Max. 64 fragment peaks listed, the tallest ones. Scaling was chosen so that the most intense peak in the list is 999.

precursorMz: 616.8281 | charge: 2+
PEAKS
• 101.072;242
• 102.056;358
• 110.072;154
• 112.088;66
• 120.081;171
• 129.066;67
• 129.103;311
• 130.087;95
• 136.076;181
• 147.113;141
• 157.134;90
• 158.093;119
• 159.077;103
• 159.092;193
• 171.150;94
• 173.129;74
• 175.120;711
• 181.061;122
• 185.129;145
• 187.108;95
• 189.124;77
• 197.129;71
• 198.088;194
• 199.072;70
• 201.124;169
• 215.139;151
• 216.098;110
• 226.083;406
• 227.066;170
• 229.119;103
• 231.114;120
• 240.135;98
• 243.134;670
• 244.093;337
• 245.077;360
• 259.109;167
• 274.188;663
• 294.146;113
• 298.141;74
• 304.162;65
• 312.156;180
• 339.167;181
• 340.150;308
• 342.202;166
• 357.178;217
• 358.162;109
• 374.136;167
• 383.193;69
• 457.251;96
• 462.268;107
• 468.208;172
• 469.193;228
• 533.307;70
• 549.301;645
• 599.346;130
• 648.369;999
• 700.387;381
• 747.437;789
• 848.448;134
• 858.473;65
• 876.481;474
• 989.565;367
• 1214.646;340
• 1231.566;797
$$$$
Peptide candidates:
1. QDLEVVSSTVR: confident
Theoretical neutral mass: 1231.6408 Da
Precursor error: +0.7 ppm
Share of listed intensity explained: 62%
Backbone bonds with an ion: 8 of 10
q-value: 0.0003
Source protein: Integrator complex subunit 1 (INTS1, Q8N201)
Species: Homo sapiens
Observed mass: 1231.642 Da
Residues the ladder does not order: Q1-D2, S8-T9
Explained peaks: 175.120 y1, 274.188 y2, 462.268 y4, 549.301 y5, 648.369 y6, 747.437 y7, 876.481 y8, 989.565 y9, 244.093 b2, 357.178 b3, 158.093 y1-NH3, 858.473 y8-H2O, 226.083 b2-H2O, 227.066 b2-NH3, 339.167 b3-H2O, 340.150 b3-NH3, 468.208 b4-H2O, 469.193 b4-NH3, 101.072 a1, 216.098 a2, 173.129 int TV-CO, 187.108 int VS, 201.124 int TV, 215.139 int LE-CO, 229.119 int DL, 243.134 int LE, 342.202 int LEV, 358.162 int DLE, 102.056 Imm-E, 112.088 Imm-R-NH3

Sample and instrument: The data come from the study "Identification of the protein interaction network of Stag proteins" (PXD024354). Sample: Homo sapiens. Sample conditions: strain: HCT116 RAD21-mAID-mClover OsTIR1; material: chromatin-bound protein immunoprecipitate. Peptides were generated by digestion with trypsin. Spectrometer: Q Exactive. These are deconvoluted peaks, so an ion of higher charge, the precursor included, can appear at its 1+ m/z.